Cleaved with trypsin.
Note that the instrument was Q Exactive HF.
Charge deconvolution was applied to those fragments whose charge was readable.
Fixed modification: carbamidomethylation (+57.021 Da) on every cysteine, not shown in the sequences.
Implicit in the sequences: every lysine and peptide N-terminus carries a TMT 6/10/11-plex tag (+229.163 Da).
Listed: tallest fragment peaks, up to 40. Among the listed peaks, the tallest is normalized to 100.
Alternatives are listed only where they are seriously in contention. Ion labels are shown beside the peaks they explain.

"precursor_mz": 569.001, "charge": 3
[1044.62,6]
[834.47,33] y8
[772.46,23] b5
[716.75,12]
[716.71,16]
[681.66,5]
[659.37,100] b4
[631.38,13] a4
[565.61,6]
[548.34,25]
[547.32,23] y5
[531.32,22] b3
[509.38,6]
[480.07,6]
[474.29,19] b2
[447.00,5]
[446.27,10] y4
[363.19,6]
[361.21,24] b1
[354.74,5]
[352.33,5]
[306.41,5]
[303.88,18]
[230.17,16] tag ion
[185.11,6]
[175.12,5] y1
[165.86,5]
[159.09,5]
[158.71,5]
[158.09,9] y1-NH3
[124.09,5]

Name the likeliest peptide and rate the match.
MIGQIVSSITASLR
Confidence in the match: 99%

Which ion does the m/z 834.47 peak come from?
m/z 834.47 = y8; the last 8 residues (SSITASLR), charge 1+.

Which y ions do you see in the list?
y1, y4, y5 and y8.

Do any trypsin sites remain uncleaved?
The peptide contains none.